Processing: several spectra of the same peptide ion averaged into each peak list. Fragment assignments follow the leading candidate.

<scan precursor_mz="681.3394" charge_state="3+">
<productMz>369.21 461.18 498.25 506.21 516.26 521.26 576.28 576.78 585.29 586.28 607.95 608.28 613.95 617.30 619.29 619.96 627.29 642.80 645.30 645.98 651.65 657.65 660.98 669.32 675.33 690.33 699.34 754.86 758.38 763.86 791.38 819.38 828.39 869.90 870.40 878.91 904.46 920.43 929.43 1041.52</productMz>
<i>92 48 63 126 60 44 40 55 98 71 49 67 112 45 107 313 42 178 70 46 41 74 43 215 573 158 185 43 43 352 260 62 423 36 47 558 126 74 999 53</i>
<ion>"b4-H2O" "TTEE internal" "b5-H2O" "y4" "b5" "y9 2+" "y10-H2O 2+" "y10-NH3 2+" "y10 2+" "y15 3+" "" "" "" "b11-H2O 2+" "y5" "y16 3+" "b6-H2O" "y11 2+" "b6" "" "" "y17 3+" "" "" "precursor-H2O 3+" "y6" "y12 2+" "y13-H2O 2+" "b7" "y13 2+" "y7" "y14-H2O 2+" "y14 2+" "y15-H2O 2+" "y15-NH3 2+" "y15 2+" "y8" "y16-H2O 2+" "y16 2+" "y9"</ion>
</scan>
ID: ALTTEEIDQHLTAISERD - 0.99
Modifications: none
Elemental formula: C85H140N24O34
Monoisotopic mass: 2040.9964 Da
Backbone bonds with an ion: 14 of 17
Order not fixed by the main ion series: S15-D18

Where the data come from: The sample comes from Zea mays. Fragmented by CID.